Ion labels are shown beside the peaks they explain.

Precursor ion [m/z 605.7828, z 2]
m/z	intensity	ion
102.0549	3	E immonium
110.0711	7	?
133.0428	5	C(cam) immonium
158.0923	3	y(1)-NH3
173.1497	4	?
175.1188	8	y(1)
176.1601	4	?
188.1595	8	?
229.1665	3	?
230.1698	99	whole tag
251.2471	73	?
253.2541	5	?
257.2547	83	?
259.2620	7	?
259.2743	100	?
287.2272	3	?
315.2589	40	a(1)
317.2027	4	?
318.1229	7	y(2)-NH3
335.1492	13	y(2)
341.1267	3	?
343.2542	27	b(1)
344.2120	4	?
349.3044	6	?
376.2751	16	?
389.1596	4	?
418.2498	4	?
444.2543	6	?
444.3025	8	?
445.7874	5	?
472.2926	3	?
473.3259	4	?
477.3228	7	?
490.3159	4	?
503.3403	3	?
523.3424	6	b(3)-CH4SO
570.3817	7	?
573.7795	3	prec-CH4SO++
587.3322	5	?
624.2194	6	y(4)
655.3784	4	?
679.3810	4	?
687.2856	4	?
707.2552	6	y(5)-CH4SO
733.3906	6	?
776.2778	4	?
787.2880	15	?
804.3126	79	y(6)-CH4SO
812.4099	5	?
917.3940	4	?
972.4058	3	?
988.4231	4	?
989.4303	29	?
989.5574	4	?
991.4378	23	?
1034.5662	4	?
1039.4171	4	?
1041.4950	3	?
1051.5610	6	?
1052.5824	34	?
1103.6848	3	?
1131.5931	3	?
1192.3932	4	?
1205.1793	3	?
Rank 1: [+229.1629]-IPM[+15.9949]C[+57.0215]EC[+57.0215]R [90%]
PTMs: a TMT 6/10/11-plex tag on the N-terminus, oxidation on M3, carbamidomethylation on C4 and carbamidomethylation on C6
Molecular formula: C45[13C]4H84N13[15N]O15S3
Bond coverage: 4 of 6
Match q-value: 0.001
Observed mass: 1209.551 Da
Stretches of unproven order: P2-M3, C4-E5

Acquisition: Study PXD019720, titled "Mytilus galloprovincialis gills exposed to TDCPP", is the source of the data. The sample material stems from Mytilus galloprovincialis. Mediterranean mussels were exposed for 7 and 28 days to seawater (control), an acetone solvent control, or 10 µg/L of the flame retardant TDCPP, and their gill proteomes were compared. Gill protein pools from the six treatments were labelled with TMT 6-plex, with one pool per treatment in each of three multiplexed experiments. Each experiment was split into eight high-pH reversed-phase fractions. Experimental condition: run type: fraction series; material: gills; mixed conditions: control, solvent control (acetone) and TDCPP 10 µg/L at 7 and 28 days; extract: high pH reversed-phase peptide fraction; fraction: fraction 4. Proteins were digested with trypsin. The mass spectrometer was LTQ Orbitrap Elite.